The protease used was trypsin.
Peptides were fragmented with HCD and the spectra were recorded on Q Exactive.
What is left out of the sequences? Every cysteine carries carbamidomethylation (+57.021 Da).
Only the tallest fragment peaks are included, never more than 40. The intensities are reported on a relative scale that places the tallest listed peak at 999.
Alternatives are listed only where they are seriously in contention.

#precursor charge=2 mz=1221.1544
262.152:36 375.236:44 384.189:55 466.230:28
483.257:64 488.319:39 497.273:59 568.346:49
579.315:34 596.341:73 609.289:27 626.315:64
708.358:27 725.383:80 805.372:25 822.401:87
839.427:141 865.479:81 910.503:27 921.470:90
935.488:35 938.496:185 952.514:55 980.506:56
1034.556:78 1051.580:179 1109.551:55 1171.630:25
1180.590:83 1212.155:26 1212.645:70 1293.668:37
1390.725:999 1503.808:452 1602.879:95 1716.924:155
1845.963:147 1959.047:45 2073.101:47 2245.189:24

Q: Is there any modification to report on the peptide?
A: The answer is no.

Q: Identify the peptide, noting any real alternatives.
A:
1. VPTANLENVLPLAEDFTEILSR (confidence 0.99)

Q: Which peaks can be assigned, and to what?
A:
1390.725 → y12
1503.808 → y13
938.496 → b9
1051.580 → b10
1716.924 → y15
1845.963 → y16
839.427 → b8
1602.879 → y14
921.470 → b9-NH3
822.401 → b8-NH3
1180.590 → y10
865.479 → y7
725.383 → b7
1034.556 → b10-NH3
596.341 → b6
1212.645 → precursor-NH3++
483.257 → b5
626.315 → PTANLE internal
497.273 → PTANL internal
980.506 → y8
384.189 → PTAN internal
1109.551 → y9
568.346 → a6
2073.101 → y18
1959.047 → y17
375.236 → y3
488.319 → y4
1293.668 → y11
262.152 → y2
579.315 → b6-NH3
466.230 → b5-NH3
910.503 → a9
708.358 → b7-NH3
1212.155 → precursor-H2O++
2245.189 → y20

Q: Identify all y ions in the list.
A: y2, y3, y4, y7, y8, y9, y10, y11, y12, y13, y14, y15, y16, y17, y18 and y20.

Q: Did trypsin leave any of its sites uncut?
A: Zero missed sites.